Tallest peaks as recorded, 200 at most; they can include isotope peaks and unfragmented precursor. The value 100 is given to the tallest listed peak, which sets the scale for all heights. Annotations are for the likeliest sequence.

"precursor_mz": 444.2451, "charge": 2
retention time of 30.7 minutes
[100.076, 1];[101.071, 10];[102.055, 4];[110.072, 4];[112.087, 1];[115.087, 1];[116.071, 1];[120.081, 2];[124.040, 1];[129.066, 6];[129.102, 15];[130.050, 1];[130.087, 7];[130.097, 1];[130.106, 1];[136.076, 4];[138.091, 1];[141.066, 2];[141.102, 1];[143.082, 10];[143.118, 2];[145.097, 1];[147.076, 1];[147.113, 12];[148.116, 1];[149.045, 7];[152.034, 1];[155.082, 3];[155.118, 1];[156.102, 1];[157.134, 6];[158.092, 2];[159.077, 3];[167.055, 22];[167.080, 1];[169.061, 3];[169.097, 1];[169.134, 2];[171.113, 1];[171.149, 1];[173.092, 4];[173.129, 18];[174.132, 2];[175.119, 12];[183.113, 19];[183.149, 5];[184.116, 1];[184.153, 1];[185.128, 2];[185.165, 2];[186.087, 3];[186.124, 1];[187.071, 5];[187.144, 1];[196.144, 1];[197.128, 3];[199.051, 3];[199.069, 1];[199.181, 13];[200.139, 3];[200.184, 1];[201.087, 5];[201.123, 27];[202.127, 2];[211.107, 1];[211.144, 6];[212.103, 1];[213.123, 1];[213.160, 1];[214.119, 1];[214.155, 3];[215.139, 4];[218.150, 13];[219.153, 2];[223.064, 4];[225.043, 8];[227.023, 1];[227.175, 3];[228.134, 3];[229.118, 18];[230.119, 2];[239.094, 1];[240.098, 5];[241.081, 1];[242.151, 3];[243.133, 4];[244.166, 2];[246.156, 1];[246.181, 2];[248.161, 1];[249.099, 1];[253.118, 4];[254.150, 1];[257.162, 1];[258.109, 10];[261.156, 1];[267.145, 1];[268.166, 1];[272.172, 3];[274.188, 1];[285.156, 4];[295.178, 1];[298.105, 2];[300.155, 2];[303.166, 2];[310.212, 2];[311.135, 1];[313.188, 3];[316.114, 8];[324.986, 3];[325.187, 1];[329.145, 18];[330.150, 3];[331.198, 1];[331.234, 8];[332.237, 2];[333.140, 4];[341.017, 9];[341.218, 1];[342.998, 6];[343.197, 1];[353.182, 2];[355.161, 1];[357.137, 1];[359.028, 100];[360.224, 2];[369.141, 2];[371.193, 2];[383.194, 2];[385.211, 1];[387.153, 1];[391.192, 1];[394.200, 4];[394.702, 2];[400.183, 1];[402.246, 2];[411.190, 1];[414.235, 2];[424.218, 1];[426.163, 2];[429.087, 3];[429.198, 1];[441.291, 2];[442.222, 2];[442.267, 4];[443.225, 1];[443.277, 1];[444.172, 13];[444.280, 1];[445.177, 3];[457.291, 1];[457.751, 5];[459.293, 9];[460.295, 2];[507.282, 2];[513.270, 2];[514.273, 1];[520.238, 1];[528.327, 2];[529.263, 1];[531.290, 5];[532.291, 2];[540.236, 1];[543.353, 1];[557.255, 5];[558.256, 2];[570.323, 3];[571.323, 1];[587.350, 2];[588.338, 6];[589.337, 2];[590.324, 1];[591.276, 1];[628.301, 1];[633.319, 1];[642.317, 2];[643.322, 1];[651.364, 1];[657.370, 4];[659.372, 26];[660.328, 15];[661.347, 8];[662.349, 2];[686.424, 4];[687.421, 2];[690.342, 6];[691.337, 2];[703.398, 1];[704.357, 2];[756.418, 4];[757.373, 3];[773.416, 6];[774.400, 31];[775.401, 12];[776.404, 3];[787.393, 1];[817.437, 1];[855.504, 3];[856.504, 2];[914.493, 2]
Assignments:
| m/z | ion |
|---|---|
| 147.11 | y1 |
| 218.15 | y2 |
| 331.23 | y3 |
| 459.29 | y4 |
| 588.34 | y5 |
| 659.37 | y6 |
| 774.40 | y7 |
| 229.12 | b2 |
| 300.16 | b3 |
| 429.20 | b4 |
| 557.26 | b5 |
| 129.10 | y1-18 |
| 130.09 | y1-17 |
| 200.14 | y2-18 |
| 442.27 | y4-17 |
| 570.32 | y5-18 |
| 757.37 | y7-17 |
| 211.11 | b2-18 |
| 411.19 | b4-18 |
| 201.12 | a2 |
| 529.26 | a5 |
| 298.11 | internal DAE-18 |
| 311.14 | internal AEQ-18 |
| 313.19 | internal QIA |
| 316.11 | internal DAE |
| 329.15 | internal AEQ |
| 353.18 | internal EQI-18 |
| 371.19 | internal EQI |
| 444.17 | internal DAEQ |
| 101.07 | imm(Q) |
| 102.06 | imm(E) |
| 148.12 | y1 M+1 |
| 202.13 | a2 M+1 |
| 219.15 | y2 M+1 |
| 230.12 | b2 M+1 |
| 330.15 | internal AEQ M+1 |
| 332.24 | y3 M+1 |
| 445.18 | internal DAEQ M+1 |
| 460.30 | y4 M+1 |
| 558.26 | b5 M+1 |
| 571.32 | y5-18 M+1 |
| 589.34 | y5 M+1 |
| 775.40 | y7 M+1 |
| 776.40 | y7 M+2 |
Candidates, best first:
* LDAEQIAK (confident, 99%)
Elemental formula: C38H66N10O14
Backbone bonds with an ion: 7 of 7
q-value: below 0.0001
From protein: Eukaryotic translation initiation factor 3 subunit A (eIF3a, Q9VN25)
Position in protein: 667-674
Organism: Drosophila melanogaster
Residues whose order the peaks leave open: none

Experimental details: The sample under study is from Drosophila melanogaster. Proteolytic enzyme: trypsin. Instrument: Q Exactive; fragmentation: HCD.